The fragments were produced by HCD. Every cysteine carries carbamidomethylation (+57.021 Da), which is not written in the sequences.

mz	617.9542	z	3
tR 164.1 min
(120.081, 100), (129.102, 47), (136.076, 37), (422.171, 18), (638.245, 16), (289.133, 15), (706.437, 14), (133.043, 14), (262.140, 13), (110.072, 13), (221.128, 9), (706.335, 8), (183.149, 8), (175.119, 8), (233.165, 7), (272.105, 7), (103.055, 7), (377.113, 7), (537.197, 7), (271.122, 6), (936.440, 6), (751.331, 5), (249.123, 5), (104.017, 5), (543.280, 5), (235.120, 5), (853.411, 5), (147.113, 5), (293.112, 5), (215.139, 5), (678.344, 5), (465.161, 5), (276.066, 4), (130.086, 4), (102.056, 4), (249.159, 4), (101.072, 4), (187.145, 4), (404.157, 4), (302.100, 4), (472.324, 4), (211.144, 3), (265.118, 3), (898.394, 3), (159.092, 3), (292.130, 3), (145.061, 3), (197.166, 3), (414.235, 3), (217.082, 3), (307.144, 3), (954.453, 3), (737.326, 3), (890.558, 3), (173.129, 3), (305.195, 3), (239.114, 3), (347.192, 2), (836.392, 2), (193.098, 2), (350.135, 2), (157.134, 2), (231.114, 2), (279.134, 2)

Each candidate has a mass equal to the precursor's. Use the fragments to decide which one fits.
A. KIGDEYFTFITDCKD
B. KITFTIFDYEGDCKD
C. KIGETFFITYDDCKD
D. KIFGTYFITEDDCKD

Answer: A
Totals of matched b and y ions: 11 for A, 3 for B, 3 for C and 3 for D.

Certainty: confident
Marked peaks: immonium E = 102.056, immonium F = 120.081, immonium C(cam) = 133.043, immonium Y = 136.076, int(IT-CO) = 187.145, int(IT) = 215.139, int(TD) = 217.082, int(FT-CO) = 221.128, int(FT-H2O) = 231.114, int(FT) = 249.123, y2 = 262.140, int(EY-CO) = 265.118, int(DC) = 276.066, int(CK) = 289.133, int(EY) = 293.112, int(GDE) = 302.100, int(TDC) = 377.113, y3-H2O = 404.157, b4 = 414.235, y3 = 422.171, int(GDEY) = 465.161, y4 = 537.197, b5 = 543.280, y5 = 638.245, a6 = 678.344, b6 = 706.335, y6 = 751.331, b7-NH3 = 836.392, b7 = 853.411, y7 = 898.394, b8-H2O = 936.440, b8 = 954.453